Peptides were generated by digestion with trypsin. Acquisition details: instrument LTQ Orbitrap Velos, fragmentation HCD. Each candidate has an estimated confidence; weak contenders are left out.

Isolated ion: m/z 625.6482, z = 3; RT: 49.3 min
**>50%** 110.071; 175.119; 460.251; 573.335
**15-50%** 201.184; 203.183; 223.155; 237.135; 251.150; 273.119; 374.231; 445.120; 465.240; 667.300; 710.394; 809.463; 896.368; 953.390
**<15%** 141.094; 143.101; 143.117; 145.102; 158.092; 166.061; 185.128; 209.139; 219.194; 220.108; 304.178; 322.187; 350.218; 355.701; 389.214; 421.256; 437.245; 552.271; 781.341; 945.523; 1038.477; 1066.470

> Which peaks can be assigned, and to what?
175.119 y(1) +R; 389.214 y(3) +VD; 460.251 y(4) +A; 573.335 y(5) +I; 710.394 y(6) +H; 355.701 y(6)²⁺; 809.463 y(7) +V; 465.240 b(1) +(itraq8)-C(cam); 552.271 b(2) +S; 667.300 b(3) +D; 781.341 b(4) +N; 896.368 b(5) +D; 953.390 b(6) +G; 1066.470 b(7) +I; 158.092 y(1)-NH3; 273.119 y(2)-NH3; 437.245 a(1); 1038.477 a(7); 185.128 int(IA); 209.139 int(VH-CO); 223.155 int(HI-CO); 237.135 int(VH); 251.150 int(HI); 322.187 int(HIA); 350.218 int(IVH); 421.256 int(VHIA); 110.071 immonium H

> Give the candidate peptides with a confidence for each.
1. (itraq8)-C(cam)SDNDGIVHIAVDR (0.99)

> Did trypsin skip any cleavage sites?
Zero missed sites.